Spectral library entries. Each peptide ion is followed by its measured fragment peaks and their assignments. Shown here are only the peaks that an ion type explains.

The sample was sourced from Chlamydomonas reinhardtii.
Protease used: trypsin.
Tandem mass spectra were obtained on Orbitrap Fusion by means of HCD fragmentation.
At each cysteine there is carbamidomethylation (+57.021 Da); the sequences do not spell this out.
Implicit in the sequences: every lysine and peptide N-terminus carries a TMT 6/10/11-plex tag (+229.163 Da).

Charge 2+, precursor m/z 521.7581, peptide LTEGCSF
m/z 120.081, intensità 611 "imm F"
m/z 133.043, intensità 192 "imm C(cam)"
m/z 166.086, intensità 759 "y1"
m/z 230.171, intensità 280 "cleaved tag"
m/z 235.107, intensità 97 "y2-18"
m/z 253.119, intensità 533 "y2"
m/z 315.260, intensità 82 "a1"
m/z 343.254, intensità 247 "b1"
m/z 426.292, intensità 81 "b2-18"
m/z 444.303, intensità 305 "b2"
m/z 545.352, intensità 76 "a3"
m/z 573.345, intensità 642 "b3"
m/z 612.355, intensità 96 "b4-18"
m/z 630.367, intensità 1000 "b4"
m/z 762.403, intensità 793 "a5"
m/z 790.398, intensità 922 "b5"
m/z 849.433, intensità 242 "a6"
m/z 859.421, intensità 188 "b6-18"
m/z 877.430, intensità 392 "b6"
Certainty: confident, 99%

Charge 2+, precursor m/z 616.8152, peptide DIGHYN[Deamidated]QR
m/z 136.075, intensità 25 "imm Y"
m/z 175.119, intensità 84 "y1"
m/z 230.171, intensità 54 "cleaved tag"
m/z 285.168, intensità 35 "y2-18"
m/z 286.150, intensità 66 "y2-17"
m/z 303.178, intensità 1000 "y2"
m/z 326.686, intensità 23 "b4^2"
m/z 345.197, intensità 108 "b1"
m/z 418.204, intensità 37 "y3"
m/z 430.286, intensità 28 "a2"
m/z 458.284, intensità 55 "b2"
m/z 465.729, intensità 24 "b6^2"
m/z 515.305, intensità 72 "b3"
m/z 607.811, intensità 34 "prec-18^2"
m/z 608.298, intensità 56 "prec-17^2"
m/z 624.366, intensità 62 "a4"
m/z 652.364, intensità 124 "b4"
m/z 775.344, intensità 26 "y6"
m/z 787.431, intensità 34 "a5"
m/z 815.429, intensità 70 "b5"
m/z 888.433, intensità 56 "y7"
m/z 930.453, intensità 690 "b6"
m/z 1058.501, intensità 28 "b7"
Certainty: confident, 99%